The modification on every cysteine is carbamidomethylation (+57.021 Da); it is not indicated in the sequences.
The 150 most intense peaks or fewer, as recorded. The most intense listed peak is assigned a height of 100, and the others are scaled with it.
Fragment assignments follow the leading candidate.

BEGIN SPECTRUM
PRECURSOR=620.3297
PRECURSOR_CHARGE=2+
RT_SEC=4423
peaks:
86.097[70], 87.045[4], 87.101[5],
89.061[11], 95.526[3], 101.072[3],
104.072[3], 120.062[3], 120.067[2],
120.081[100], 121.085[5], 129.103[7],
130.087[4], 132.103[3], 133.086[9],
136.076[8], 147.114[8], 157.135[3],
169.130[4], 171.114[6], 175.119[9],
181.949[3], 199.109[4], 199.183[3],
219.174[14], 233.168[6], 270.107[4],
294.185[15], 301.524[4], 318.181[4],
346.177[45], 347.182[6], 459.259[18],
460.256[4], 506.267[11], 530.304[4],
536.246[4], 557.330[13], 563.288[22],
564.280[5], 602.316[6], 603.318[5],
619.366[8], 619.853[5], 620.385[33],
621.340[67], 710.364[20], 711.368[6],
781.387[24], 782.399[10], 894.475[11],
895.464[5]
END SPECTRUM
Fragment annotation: y1 (147.114); y2 (294.185); y4 (506.267); y5 (563.288); y6 (710.364); y7 (781.387); y8 (894.475); b2 (199.109); b3 (346.177); b4 (459.259); b5 (530.304); y1-H2O (129.103); y1-NH3 (130.087); a2 (171.114); a3 (318.181); L/I immonium (86.097); F immonium (120.081); L/I immonium M+1 (87.101); F immonium M+1 (121.085); b3 M+1 (347.182); y6 M+1 (711.368)
ID: (fo)-GIFLAFGPDFK
ID confidence: 90%
PTMs: formylation on the N-terminus; Chemical formula: C62H86N12O15; Calculated mass: 1238.6336 Da; Error: +9.1 ppm; Intensity explained: 60%; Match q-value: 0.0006; From protein: Glycerophosphocholine cholinephosphodiesterase ENPP6 (ENPP6, Q6UWR7); Position in protein: 365-375; Taxon: Homo sapiens; Neutral mass: 1238.645 Da; Order not shown by the fragments: G1-I2, P8-D9

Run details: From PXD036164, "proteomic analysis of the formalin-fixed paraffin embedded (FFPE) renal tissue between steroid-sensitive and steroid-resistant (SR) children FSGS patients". Organism(s): Homo sapiens. Recorded for this sample: material: kidney biopsy, formalin-fixed paraffin-embedded; clinical group: focal segmental glomerulosclerosis (children). The proteins had been digested by trypsin. Tandem mass spectra were obtained on Q Exactive HF by means of HCD fragmentation.